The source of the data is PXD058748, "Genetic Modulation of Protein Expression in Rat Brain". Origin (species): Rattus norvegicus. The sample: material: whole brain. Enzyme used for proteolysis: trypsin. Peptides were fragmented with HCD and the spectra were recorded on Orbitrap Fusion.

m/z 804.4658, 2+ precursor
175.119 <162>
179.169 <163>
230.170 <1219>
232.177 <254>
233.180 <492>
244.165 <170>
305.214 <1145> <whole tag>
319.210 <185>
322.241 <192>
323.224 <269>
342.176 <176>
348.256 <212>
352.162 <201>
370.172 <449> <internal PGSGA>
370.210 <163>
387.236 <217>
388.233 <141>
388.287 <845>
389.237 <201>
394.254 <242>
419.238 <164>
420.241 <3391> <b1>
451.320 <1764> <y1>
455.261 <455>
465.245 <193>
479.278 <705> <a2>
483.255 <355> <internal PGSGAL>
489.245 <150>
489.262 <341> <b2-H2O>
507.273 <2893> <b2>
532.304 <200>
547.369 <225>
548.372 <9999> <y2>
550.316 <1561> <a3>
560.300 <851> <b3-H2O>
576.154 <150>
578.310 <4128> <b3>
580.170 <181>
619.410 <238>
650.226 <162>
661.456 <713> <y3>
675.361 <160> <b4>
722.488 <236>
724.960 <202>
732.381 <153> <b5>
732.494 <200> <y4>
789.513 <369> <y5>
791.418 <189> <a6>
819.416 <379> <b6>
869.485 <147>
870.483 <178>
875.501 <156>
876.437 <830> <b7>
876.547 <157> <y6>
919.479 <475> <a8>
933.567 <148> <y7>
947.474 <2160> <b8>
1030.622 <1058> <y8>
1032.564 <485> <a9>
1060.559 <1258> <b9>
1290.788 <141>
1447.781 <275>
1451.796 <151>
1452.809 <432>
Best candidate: (+304.21)-DSAPGSGALPK(+304.21)
Confidence in the match: almost certain
Modified residues: a TMTpro tag on the N-terminus and a TMTpro tag on K11
Formula: C58[13C]14H120N14[15N]4O22
Share of listed intensity explained: 79%
Cleavages seen: 10 of 10
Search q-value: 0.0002
From protein: Splicing factor, arginine/serine-rich 19 (Scaf1, Q63624)
Location: 751-761
Measured neutral mass: 1606.917 Da